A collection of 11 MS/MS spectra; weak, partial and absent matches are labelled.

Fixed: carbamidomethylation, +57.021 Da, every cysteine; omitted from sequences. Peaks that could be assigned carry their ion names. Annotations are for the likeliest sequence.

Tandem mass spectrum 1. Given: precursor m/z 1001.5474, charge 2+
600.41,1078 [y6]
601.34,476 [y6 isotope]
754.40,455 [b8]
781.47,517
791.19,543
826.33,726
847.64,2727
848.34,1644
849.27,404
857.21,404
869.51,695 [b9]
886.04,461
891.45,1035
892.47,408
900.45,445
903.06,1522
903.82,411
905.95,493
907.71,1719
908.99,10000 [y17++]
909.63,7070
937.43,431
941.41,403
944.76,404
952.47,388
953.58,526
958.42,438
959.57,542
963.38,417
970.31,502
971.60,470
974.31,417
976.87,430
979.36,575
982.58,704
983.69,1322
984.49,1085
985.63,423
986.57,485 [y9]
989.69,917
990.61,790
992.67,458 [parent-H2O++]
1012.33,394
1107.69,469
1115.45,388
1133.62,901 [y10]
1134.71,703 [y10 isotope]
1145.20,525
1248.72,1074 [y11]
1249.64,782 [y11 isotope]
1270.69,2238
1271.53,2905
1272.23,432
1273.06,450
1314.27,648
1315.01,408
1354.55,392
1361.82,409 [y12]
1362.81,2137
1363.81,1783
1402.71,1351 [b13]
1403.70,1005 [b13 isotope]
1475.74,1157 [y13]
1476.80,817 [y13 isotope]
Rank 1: ALAGTINIDFEKEPIGVSK
Conf.: 0.90
Close rivals: -
Formula: C90H148N22O29
Monoisotopic mass: 2001.0783 Da
Cleavages seen: 7 of 18
Organism: Ceratopteris richardii
Neutral mass: 2001.080 Da

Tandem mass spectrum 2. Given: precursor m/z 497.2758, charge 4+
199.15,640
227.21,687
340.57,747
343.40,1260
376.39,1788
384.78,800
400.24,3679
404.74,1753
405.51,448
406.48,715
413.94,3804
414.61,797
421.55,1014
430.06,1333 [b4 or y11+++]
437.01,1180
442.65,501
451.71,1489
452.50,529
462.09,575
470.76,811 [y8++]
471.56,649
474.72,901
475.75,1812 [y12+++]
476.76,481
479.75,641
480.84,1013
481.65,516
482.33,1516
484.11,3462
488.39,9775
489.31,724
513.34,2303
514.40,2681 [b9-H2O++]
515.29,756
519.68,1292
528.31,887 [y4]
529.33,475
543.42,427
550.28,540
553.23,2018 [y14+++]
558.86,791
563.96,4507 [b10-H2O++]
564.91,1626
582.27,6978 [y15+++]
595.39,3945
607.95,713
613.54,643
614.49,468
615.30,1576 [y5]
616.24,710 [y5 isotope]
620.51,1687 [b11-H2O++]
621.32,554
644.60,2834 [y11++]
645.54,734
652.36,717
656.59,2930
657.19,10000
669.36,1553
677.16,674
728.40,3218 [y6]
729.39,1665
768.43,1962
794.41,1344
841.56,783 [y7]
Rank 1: QLSTMHPLHVLLSPHFK via the M+1 peak
Conf.: 0.99
Close rivals: -
Formula: C92H145N25O22S
Monoisotopic mass: 1984.0717 Da
Cleavages seen: 9 of 16
Neutral mass: 1985.074 Da (M+1 peak)

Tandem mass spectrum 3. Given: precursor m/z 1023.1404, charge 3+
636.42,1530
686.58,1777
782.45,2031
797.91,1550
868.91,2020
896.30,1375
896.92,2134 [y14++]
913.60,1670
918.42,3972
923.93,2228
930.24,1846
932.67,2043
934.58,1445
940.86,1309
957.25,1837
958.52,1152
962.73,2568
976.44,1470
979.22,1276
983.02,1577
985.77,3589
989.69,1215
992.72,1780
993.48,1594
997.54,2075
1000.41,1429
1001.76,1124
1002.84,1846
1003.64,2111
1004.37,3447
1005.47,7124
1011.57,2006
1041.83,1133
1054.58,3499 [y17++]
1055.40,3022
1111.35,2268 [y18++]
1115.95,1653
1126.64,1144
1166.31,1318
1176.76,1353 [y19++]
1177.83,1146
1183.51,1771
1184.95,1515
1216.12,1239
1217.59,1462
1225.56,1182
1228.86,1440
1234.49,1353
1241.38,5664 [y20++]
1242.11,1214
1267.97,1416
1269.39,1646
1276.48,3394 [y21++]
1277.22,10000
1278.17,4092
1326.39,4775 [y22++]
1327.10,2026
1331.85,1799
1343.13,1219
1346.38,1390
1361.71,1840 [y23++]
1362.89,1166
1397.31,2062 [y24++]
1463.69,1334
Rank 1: ADSAAVAEMIAEDVVYEDLHIFEEPM[+15.9949]R via the M+1 peak
Conf.: 0.75
Close rivals: -
Neutral mass: 3066.399 Da (M+1 peak)

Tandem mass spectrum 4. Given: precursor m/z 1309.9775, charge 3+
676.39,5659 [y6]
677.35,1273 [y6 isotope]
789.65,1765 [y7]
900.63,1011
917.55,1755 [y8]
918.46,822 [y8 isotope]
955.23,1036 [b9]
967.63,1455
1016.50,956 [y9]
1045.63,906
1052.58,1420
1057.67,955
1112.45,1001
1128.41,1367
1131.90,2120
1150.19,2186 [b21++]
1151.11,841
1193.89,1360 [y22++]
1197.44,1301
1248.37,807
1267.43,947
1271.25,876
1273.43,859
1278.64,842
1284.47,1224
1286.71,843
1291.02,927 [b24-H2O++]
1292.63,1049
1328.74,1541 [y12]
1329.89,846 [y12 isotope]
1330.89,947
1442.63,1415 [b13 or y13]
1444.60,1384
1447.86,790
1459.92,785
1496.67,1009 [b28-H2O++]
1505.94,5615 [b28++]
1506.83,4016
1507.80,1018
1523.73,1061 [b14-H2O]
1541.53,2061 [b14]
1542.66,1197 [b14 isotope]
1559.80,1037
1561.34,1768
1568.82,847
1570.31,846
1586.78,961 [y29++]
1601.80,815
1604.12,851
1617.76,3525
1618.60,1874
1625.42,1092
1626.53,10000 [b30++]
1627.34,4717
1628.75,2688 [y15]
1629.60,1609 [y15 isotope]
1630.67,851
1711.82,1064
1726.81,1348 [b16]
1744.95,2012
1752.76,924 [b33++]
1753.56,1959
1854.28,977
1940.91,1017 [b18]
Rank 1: M[+15.9949]GGTTQYTVNNQMVNATLMNIADNPTNVQLPGVYIK via the M+1 peak
Conf.: 0.75
Close rivals: MGGTTQYTVNNQM[+15.9949]VNATLMNIADNPTNVQLPGVYIK via the M+1 peak 0.15
The site of the modification is ambiguous.
Neutral mass: 3926.911 Da (M+1 peak)

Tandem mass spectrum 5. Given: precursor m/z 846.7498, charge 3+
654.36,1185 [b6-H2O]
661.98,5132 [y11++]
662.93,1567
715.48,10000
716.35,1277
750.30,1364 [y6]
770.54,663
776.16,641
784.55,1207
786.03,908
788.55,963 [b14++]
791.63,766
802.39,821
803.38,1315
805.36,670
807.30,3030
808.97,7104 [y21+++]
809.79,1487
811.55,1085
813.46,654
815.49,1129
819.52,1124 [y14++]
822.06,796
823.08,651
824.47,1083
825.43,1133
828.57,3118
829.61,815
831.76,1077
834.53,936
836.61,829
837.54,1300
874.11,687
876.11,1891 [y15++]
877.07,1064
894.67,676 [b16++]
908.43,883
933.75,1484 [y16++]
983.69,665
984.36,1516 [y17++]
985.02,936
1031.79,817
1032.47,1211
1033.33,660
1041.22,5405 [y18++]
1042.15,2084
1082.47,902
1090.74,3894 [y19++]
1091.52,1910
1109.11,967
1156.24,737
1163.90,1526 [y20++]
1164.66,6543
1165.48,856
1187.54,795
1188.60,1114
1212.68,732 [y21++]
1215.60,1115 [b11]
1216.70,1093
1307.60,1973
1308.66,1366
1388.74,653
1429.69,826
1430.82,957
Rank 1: LPFVNTDLEADGRFPDAVEEFR via the M+1 peak
Conf.: 0.99
Close rivals: -
Formula: C114H169N29O37
Monoisotopic mass: 2536.2234 Da
Cleavages seen: 11 of 21
Organism: Ceratopteris richardii
Neutral mass: 2537.228 Da (M+1 peak)

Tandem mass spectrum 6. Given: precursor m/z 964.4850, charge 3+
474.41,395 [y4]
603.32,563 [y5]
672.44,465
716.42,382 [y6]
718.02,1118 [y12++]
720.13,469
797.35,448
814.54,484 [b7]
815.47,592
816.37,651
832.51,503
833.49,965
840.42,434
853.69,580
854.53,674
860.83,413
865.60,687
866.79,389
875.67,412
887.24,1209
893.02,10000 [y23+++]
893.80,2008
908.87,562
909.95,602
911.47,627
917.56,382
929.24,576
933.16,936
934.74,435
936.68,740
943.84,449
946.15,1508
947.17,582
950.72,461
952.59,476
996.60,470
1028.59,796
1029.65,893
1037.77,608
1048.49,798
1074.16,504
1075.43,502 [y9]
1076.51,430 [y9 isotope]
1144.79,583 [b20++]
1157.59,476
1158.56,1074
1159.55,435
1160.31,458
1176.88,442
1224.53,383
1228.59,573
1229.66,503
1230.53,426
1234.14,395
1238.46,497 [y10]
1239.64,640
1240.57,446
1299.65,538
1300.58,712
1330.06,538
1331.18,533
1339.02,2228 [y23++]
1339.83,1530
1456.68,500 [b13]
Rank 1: TIPLEIM[+15.9949]VDGDKQPVYEETLEELGR via the M+1 peak
Conf.: 0.98
Close rivals: -
Formula: C126H204N30O45S
Monoisotopic mass: 2889.4318 Da
Cleavages seen: 8 of 24
Organism: Ceratopteris richardii
Neutral mass: 2890.433 Da (M+1 peak)

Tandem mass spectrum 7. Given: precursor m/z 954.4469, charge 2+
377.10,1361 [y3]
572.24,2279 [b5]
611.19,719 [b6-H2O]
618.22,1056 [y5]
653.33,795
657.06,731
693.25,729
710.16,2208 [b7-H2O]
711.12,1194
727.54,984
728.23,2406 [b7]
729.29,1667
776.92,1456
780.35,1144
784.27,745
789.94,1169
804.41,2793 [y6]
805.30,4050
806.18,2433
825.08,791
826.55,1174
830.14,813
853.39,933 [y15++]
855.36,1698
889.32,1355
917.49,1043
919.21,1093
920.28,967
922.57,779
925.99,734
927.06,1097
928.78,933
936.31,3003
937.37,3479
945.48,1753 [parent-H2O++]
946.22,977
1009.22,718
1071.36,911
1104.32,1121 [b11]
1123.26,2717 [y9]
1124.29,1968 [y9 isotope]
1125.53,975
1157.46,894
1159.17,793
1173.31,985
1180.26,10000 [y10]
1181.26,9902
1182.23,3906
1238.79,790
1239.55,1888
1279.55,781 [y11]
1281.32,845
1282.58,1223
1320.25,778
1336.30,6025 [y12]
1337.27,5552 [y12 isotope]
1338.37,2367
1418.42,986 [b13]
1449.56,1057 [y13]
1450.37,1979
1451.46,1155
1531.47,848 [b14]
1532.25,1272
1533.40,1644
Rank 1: DSQQIGVGN[+0.9840]GFWQIDSR
Conf.: 0.90
Close rivals: -
Formula: C82H122N24O29
Monoisotopic mass: 1906.8810 Da
Cleavages seen: 10 of 16
Organism: Ceratopteris richardii
Neutral mass: 1906.879 Da

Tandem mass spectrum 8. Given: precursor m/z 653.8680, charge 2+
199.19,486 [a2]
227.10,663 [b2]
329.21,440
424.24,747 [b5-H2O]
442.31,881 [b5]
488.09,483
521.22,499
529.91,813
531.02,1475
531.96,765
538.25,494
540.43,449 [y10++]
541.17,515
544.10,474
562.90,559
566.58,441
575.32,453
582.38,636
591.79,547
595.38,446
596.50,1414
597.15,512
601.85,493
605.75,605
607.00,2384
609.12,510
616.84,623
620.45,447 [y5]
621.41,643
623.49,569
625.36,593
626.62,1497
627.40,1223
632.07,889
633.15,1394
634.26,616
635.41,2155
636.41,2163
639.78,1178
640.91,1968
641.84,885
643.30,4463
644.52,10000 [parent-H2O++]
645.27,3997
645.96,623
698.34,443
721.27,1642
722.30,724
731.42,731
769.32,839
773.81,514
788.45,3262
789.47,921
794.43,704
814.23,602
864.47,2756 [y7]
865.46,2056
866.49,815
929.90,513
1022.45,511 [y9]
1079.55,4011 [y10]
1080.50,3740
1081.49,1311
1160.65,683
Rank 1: LIGGTPM[+15.9949]VFLNK via the M+1 peak
Conf.: 0.99
Close rivals: -
Formula: C60H100N14O16S
Monoisotopic mass: 1304.7162 Da
Cleavages seen: 4 of 11
Organism: Ceratopteris richardii
Neutral mass: 1305.721 Da (M+1 peak)

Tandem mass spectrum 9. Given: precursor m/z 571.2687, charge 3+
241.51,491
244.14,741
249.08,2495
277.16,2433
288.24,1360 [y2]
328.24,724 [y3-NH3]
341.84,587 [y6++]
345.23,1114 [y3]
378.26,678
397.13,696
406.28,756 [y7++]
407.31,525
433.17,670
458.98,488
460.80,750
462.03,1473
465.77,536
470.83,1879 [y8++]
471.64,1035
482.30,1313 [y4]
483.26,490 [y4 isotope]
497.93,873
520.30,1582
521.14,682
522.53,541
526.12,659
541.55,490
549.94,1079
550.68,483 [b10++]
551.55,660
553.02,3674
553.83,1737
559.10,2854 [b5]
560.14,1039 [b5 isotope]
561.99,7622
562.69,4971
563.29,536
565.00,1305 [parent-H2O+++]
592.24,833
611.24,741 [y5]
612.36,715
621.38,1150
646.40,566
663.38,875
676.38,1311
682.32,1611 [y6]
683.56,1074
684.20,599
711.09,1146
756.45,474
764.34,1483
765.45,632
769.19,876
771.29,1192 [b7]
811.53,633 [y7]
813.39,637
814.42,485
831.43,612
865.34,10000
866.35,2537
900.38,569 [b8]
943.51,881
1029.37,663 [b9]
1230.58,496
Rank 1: RAMAEPDEEAEHGLR via the M+1 peak
Conf.: 0.99
Close rivals: -
Formula: C69H111N23O26S
Monoisotopic mass: 1709.7791 Da
Cleavages seen: 8 of 14
Organism: Ceratopteris richardii
Neutral mass: 1710.784 Da (M+1 peak)

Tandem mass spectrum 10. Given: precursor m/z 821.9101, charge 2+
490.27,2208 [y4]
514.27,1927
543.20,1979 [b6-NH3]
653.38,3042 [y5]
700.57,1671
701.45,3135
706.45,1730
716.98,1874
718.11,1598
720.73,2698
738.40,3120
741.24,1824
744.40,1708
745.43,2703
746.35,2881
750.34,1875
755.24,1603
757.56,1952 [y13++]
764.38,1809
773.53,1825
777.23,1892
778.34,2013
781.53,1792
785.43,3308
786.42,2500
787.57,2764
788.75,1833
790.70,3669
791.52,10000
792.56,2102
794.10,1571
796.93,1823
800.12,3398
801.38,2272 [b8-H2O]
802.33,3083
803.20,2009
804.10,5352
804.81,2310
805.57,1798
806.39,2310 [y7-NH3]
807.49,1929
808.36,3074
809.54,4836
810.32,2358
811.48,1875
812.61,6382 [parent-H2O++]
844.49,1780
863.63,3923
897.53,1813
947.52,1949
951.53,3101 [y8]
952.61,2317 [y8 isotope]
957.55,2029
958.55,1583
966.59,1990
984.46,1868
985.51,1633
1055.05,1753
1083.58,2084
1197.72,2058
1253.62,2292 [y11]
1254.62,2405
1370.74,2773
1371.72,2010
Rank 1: AGLFGNMQGLYDTVR via the M+1 peak
Conf.: 0.80
Close rivals: -
Neutral mass: 1641.806 Da (M+1 peak)

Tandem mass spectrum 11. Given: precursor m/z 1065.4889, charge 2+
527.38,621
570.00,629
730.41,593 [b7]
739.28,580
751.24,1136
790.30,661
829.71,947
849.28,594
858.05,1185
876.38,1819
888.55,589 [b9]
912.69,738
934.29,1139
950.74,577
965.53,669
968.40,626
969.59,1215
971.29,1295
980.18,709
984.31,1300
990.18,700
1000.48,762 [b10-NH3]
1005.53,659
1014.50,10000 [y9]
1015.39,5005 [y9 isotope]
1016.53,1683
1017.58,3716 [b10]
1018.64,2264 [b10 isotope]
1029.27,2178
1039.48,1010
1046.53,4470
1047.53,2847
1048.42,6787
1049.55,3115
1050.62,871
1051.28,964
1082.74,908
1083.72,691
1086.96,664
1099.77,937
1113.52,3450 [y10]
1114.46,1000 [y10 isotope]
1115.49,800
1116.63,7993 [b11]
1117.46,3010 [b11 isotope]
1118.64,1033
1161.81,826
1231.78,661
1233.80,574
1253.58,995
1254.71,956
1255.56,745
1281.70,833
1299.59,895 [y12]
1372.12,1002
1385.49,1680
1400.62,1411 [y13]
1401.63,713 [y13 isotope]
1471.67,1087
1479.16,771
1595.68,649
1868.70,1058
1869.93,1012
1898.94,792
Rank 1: ADVPAYLTGEVPGDYGFDPF
Conf.: 0.90
Close rivals: -
Formula: C100H136N20O32
Monoisotopic mass: 2128.9630 Da
Cleavages seen: 5 of 19
Organism: Ceratopteris richardii
Neutral mass: 2128.963 Da

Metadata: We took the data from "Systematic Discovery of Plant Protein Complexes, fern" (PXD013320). The sample analysed here came from Ceratopteris richardii. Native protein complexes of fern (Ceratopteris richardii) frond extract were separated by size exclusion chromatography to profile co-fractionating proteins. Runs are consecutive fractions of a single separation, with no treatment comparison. The enzyme used for digestion was trypsin. Instrument: Orbitrap Fusion. Low-resolution MS/MS; allow 0.5 m/z on fragment masses.